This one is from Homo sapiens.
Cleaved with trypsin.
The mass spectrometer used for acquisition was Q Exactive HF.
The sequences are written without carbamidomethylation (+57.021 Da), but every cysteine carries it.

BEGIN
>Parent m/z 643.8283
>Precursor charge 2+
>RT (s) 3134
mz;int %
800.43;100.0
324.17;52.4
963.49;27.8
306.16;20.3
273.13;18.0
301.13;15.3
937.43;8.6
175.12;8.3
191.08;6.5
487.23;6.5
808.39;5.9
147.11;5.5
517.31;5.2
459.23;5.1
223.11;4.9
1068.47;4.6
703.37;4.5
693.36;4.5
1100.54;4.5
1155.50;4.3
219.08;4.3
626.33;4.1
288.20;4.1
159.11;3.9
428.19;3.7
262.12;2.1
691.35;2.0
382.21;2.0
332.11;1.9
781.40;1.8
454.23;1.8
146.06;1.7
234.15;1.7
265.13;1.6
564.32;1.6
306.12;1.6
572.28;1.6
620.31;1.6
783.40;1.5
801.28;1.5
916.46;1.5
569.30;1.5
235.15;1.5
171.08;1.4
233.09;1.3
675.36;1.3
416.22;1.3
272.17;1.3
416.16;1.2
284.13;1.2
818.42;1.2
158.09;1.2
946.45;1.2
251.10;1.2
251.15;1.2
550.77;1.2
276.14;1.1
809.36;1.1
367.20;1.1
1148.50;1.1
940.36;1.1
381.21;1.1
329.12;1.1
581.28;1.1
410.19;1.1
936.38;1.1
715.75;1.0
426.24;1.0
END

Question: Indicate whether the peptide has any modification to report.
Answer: Modifications to report: none.

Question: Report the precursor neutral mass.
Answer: 1285.642 Da, calculated as (m/z − 1.00728) × 2.

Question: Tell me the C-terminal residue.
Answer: That is arginine (R).

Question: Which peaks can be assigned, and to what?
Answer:
175.12 → y1
517.31 → y5
703.37 → y7
800.43 → y8
963.49 → y9
1100.54 → y10
550.77 → y10++
324.17 → b3
487.23 → b4
158.09 → y1-NH3
783.40 → y8-NH3
946.45 → y9-NH3
306.16 → b3-H2O
159.11 → a2
459.23 → a4
273.13 → int(HY-CO)
284.13 → int(PGE)
301.13 → int(HY)
454.23 → int(PGEAV)

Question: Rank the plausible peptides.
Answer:
1) SVHYPGEAVATR 0.99

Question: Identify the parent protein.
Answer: Glutamine--fructose-6-phosphate aminotransferase [isomerizing] 2 (GFPT2, O94808), residues 188 to 199.

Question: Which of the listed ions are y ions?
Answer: y1, y5, y7, y8, y9 and y10.

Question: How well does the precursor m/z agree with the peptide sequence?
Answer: Computed m/z 643.8280, giving +0.4 ppm error.

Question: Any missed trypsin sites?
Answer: Zero.